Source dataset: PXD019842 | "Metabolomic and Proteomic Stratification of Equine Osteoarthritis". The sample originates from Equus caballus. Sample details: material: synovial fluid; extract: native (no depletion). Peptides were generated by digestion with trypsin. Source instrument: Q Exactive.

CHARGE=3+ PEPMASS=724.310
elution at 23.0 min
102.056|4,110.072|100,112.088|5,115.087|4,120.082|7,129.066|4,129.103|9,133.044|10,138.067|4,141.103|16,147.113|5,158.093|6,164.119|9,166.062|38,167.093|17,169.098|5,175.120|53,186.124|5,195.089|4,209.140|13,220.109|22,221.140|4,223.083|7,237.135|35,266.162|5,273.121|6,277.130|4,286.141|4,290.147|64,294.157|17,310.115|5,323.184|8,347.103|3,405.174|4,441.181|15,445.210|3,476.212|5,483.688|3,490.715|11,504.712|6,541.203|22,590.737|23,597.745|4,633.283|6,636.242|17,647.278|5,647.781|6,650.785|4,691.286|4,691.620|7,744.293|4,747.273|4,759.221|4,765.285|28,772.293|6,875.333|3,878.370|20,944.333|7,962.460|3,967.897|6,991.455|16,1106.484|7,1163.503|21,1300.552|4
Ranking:
1) VHK[+57.0215]EC[+57.0215]C[+57.0215]HGDLLEC[+57.0215]ADDR (confidence 0.60)
2) [+57.0215]-VHKEC[+57.0215]C[+57.0215]HGDLLEC[+57.0215]ADDR (confidence 0.10)
3) VHKE[+57.0215]C[+57.0215]C[+57.0215]HGDLLEC[+57.0215]ADDR (confidence 0.10)
4) VH[+57.0215]KEC[+57.0215]C[+57.0215]HGDLLEC[+57.0215]ADDR (confidence 0.10)
Interpreted peaks for the leading candidate: 175.120 -> y1, 290.147 -> y2, 405.174 -> y3, 476.212 -> y4, 636.242 -> y5, 765.285 -> y6, 878.370 -> y7, 991.455 -> y8, 1106.484 -> y9, 1163.503 -> y10, 1300.552 -> y11, 650.785 -> y11²⁺, 875.333 -> y14²⁺, 967.897 -> y15²⁺, 691.286 -> y16³⁺, 237.135 -> b2, 504.712 -> b7²⁺, 590.737 -> b9²⁺, 647.278 -> b10²⁺, 158.093 -> y1-NH3, 273.121 -> y2-NH3, 310.115 -> y5-NH3²⁺, 747.273 -> y6-H2O, 209.140 -> a2, 167.093 -> HG-CO internal, 195.089 -> HG internal, 286.141 -> GDL internal, 323.184 -> HK[+57.0215] internal, 347.103 -> C[+57.0215]AD internal, 102.056 -> E immonium, 110.072 -> H immonium, 112.088 -> R-NH3 immonium, 133.044 -> C(cam) immonium, 647.781 -> b10²⁺ M+1, 691.620 -> y16³⁺ M+1